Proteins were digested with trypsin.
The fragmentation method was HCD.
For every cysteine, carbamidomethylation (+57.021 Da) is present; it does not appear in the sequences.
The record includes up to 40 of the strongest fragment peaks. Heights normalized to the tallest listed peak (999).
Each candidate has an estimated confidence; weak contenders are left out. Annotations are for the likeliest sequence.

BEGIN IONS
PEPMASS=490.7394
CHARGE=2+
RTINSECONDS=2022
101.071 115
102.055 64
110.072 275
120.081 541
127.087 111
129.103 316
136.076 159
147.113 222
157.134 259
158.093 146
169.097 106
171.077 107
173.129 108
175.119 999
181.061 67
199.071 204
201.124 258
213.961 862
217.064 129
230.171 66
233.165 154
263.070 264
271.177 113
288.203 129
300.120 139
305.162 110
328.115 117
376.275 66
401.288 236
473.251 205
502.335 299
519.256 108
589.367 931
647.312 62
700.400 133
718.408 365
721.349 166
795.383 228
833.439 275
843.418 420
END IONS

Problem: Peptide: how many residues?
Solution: Its length is 8 residues.

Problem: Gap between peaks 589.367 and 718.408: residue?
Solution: The gap comes to 129.041. The residue that fits is glutamate (E), residue mass 129.043.

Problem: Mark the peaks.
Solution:
imm E 102.055
y1-NH3 158.093
y1 175.119
b2-CH4SO 199.071
b2 263.070
y2-NH3 271.177
y2 288.203
b3-CH4SO 328.115
y3 401.288
y4 502.335
y5 589.367
y6-H2O 700.400
y6 718.408
y7 833.439

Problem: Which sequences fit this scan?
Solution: M[Oxidation]DESTLLR
Posterior probability: 99%
Also possible: none in contention

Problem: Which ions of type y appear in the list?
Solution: y1, y2, y3, y4, y5, y6 and y7.